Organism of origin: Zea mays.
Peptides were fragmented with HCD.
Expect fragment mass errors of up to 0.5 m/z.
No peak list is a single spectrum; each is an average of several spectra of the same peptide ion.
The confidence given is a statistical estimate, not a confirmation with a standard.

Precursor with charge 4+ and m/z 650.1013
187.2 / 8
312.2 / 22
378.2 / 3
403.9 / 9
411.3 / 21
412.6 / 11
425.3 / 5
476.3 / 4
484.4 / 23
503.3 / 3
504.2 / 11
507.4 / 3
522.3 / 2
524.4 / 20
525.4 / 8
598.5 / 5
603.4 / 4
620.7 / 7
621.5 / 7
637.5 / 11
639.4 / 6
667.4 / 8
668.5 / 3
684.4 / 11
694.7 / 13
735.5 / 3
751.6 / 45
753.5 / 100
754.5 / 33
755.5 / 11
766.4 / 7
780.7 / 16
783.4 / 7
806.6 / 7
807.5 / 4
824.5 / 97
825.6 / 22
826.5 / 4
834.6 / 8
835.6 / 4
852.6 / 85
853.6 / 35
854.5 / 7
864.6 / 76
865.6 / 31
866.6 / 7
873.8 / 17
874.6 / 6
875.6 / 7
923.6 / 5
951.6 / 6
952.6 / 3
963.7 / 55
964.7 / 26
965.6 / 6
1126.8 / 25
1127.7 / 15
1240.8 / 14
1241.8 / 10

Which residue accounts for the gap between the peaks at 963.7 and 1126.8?
A gap of 163.1 fits tyrosine (Y), residue mass 163.1.

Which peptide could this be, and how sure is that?
VRDLPDGVVSGDFNYVINLLVHR
Confidence: 0.99

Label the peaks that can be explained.
  312.2 y2
  411.3 y3
  524.4 y4
  637.5 y5
  751.6 y6
  864.6 y7
  963.7 y8
  1126.8 y9
  1240.8 y10
  694.7 y11^2+
  780.7 y13^2+
  873.8 y15^2+
  484.4 b4
  753.5 b7
  852.6 b8
  476.3 b9^2+
  507.4 y4-NH3
  735.5 b7-H2O
  834.6 b8-H2O
  525.4 y4 13C
  754.5 b7 13C
  853.6 b8 13C
  865.6 y7 13C
  964.7 y8 13C
  1127.7 y9 13C
  1241.8 y10 13C

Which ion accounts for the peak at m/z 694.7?
Identity of m/z 694.7: y11^2+ - the last 11 residues (FNYVINLLVHR), charge 2+.